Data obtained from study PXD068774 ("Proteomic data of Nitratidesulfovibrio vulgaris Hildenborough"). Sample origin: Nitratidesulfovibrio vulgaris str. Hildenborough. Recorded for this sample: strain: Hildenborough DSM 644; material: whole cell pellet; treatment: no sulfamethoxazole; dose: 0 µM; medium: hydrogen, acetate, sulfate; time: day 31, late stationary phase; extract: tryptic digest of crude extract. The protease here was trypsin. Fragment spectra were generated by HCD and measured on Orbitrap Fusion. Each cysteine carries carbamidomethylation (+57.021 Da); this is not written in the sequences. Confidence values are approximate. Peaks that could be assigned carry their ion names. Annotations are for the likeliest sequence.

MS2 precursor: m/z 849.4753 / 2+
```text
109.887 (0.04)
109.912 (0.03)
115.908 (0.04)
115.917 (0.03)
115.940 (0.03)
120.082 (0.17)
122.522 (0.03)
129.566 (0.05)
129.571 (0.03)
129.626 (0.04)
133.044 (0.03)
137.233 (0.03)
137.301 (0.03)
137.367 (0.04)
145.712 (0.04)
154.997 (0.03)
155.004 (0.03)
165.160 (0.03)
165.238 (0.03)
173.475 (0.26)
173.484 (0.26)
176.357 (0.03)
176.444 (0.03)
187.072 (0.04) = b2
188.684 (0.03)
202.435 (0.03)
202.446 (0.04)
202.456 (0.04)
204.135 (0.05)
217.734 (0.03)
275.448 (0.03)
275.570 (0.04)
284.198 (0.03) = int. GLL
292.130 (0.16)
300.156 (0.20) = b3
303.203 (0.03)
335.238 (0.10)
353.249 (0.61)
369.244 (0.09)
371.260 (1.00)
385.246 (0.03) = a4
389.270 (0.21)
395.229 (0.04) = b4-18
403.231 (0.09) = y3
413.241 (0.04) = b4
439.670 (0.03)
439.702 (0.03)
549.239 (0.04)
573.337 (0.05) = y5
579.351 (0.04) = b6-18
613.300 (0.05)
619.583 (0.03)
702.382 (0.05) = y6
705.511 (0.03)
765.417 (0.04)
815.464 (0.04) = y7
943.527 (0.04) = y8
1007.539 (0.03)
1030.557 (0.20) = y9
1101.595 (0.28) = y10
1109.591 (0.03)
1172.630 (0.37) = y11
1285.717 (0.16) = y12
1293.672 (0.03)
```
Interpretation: EGLLLAASQLEGIVER, probability 99%
PTMs: none
Mass error: +0.1 ppm
Cleavages seen: 11 of 15
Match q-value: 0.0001
Order not shown by the fragments: E1-G2, G12-I13, V14-R16
Likely interfering peptide: SGFLNATELADYLVGK/2 at m/z 849.44, with 204.14 y2, 292.13 b3, 303.20 y3, 765.42 y7, 1007.54 y9, 1293.67 y12